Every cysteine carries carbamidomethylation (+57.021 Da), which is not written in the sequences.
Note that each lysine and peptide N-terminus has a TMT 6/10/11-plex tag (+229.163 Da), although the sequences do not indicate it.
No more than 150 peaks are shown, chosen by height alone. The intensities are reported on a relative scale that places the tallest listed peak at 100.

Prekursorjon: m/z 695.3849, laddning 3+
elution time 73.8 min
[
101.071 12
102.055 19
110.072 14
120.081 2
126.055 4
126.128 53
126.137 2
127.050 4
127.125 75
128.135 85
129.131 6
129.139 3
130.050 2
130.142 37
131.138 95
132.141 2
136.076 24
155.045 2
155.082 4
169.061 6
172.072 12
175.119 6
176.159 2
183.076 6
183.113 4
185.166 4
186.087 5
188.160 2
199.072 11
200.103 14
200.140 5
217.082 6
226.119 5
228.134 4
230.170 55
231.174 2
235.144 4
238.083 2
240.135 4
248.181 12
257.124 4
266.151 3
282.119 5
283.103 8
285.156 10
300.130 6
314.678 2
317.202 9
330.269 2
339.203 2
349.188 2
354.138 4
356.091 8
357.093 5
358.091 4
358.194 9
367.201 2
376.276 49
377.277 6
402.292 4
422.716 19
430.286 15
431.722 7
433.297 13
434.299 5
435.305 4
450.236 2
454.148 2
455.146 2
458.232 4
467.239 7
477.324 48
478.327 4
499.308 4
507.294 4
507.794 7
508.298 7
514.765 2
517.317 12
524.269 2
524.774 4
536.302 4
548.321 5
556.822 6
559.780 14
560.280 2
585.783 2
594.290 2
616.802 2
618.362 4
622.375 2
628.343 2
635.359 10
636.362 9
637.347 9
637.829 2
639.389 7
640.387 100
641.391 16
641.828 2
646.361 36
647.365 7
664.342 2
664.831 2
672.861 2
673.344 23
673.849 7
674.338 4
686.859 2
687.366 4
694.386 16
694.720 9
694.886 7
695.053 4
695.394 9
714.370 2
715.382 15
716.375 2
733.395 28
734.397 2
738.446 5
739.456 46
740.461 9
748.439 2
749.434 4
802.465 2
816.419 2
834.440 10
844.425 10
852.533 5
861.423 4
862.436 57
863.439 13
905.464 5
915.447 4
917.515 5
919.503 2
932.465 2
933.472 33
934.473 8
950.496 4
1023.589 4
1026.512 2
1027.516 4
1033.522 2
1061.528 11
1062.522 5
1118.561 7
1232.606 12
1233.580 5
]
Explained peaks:
mz,ion
640.387,y3
131.138,reporter ion
128.135,reporter ion
127.125,reporter ion
862.436,b6
230.170,tag ion
126.128,reporter ion
376.276,y1
477.324,y2
739.456,y4
130.142,reporter ion
646.361,b4
933.472,b7
733.395,b5
136.076,immonium Y
102.055,immonium E
641.391,y3 13C
715.382,b5-H2O
430.286,b2
200.103,internal AQ
863.439,b6 13C
1232.606,b10
172.072,internal GN
517.317,b3
101.071,immonium Q
199.072,internal SE-H2O
1061.528,b8
834.440,a6
285.156,internal GNL
844.425,b6-H2O
740.461,y4 13C
317.202,b1
934.473,b7 13C
647.365,b4 13C
1118.561,b9
300.130,internal QGN
217.082,internal SE
129.131,reporter ion
377.277,y1 13C
200.140,internal NL-CO
852.533,y5
1062.522,b8 13C
186.087,internal QG
478.327,y2 13C
402.292,a2
618.362,a4
228.134,internal NL
257.124,internal AQG
499.308,b3-H2O
129.139,reporter ion
734.397,b5 13C
622.375,y3-H2O
231.174,tag ion 13C
132.141,reporter ion 13C
Rank 1: SISESEAQGNLVYTK
Match probability: 99%
Modified residues: only the fixed ones
Molecular formula: C85[13C]8H152N20[15N]2O31
Monoisotopic mass: 2083.1203 Da
Precursor mass error: +6.0 ppm
Intensity explained: 71%
Bonds covered: 14 of 14
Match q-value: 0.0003
Protein match: Pregnancy zone protein-like (PZP, A0ABI7YCX2)
Location: 1141-1155

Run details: Organism(s): Felis catus. Conditions of this sample: material: serum. Protein cleavage by trypsin. Which instrument? Q Exactive.